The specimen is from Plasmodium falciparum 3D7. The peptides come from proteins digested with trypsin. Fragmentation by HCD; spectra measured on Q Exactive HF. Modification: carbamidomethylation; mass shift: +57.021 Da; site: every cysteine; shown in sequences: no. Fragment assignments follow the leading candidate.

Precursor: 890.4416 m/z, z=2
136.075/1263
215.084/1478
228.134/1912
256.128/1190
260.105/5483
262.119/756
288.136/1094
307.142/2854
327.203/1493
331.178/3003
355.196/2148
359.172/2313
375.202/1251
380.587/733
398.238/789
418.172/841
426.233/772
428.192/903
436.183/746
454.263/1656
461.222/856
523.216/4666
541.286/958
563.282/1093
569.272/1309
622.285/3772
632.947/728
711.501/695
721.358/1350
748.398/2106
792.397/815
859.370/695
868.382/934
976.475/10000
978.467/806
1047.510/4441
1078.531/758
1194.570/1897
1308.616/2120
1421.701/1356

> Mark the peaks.
228.13 is internal-LN, 256.13 is internal-APS, 260.11 is b3, 262.12 is internal-NF, 288.14 is internal-GMV, 307.14 is y2, 327.20 is internal-VLN, 331.18 is a4, 355.20 is internal-PSAV, 359.17 is b4, 375.20 is internal-LNF, 418.17 is y3-H2O, 436.18 is y3, 454.26 is internal-PSAVV, 523.22 is y4, 569.27 is b6-NH3, 622.29 is y5, 721.36 is y6, 792.40 is y7, 976.48 is y9, 1047.51 is y10, 1194.57 is y11, 1308.62 is y12, 1421.70 is y13

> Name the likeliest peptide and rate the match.
AGMVLNFAPSAVVSECK (confident, 99%)

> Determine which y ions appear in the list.
y2, y3, y4, y5, y6, y7, y9, y10, y11, y12 and y13.